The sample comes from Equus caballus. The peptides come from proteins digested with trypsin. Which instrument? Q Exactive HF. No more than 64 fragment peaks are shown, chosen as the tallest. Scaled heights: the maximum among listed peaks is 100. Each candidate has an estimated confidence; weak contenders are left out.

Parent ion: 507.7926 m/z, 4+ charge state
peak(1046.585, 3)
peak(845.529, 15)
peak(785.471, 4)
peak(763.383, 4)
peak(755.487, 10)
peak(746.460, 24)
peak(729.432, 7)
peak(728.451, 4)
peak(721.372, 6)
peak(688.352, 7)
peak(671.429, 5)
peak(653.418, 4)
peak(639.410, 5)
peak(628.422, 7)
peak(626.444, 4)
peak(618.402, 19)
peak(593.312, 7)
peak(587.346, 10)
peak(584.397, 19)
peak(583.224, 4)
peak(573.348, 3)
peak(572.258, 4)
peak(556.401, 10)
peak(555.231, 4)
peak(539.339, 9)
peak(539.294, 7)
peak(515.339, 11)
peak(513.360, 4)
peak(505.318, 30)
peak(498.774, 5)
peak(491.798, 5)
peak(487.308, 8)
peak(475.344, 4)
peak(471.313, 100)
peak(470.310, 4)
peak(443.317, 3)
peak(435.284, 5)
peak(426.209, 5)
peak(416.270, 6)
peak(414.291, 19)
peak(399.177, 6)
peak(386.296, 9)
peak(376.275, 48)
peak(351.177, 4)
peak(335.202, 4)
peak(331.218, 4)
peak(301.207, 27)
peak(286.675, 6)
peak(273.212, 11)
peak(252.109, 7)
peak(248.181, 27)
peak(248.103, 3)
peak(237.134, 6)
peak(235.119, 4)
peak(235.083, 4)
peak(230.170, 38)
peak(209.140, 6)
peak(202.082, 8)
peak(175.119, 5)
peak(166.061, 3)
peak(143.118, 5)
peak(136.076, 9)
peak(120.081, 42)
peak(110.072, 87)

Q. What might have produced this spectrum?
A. [+229.1629]-AIGISNFNHVQIEK[+229.1629]
Probability correct: 99%
Competing matches: n/a

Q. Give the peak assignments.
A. 110.072 (H immonium); 120.081 (F immonium); 202.082 (internal-SN); 209.140 (internal-HV-28); 230.170 (whole tag); 237.134 (internal-HV); 252.109 (internal-NH); 273.212 (a1); 301.207 (b1); 351.177 (internal-NHV); 376.275 (y1); 386.296 (a2); 399.177 (internal-FNH); 414.291 (b2); 443.317 (a3); 471.313 (b3); 487.308 (y2-18); 491.798 (y6^2+); 505.318 (y2); 556.401 (a4); 584.397 (b4); 618.402 (y3); 653.418 (b5-18); 671.429 (b5); 728.451 (y4-18); 729.432 (y4-17); 746.460 (y4); 785.471 (b6); 845.529 (y5); 1046.585 (b8)